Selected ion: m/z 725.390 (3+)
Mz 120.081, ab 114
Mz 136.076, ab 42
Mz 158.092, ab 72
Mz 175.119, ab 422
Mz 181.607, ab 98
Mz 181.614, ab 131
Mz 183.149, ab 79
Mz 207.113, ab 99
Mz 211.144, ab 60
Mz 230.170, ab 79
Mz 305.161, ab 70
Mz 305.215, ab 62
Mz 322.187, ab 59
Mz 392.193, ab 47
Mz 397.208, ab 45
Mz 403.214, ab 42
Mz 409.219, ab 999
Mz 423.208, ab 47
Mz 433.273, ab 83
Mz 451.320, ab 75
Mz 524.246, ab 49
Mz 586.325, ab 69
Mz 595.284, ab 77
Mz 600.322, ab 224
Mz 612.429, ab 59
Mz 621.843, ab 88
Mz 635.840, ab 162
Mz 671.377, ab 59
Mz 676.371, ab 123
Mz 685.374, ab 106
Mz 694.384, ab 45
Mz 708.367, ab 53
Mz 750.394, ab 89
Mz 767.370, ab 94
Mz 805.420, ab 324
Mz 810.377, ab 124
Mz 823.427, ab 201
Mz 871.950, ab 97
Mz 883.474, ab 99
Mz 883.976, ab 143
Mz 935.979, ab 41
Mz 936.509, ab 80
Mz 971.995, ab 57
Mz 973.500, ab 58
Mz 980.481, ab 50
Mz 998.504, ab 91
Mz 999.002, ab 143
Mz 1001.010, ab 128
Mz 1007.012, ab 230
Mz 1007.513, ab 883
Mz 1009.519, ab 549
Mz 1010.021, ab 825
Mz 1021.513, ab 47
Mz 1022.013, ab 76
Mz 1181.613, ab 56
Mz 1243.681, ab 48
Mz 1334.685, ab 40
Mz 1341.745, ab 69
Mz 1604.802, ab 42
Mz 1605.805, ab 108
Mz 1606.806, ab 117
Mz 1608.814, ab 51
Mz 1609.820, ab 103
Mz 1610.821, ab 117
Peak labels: none
Best match: no peptide assigned
Neutral mass: 2173.148 Da

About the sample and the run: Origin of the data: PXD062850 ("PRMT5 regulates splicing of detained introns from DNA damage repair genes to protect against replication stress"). Derived from Homo sapiens. The sample: material: Merkel cell carcinoma cells. enzyme=trypsin. Measured on Orbitrap Eclipse (HCD).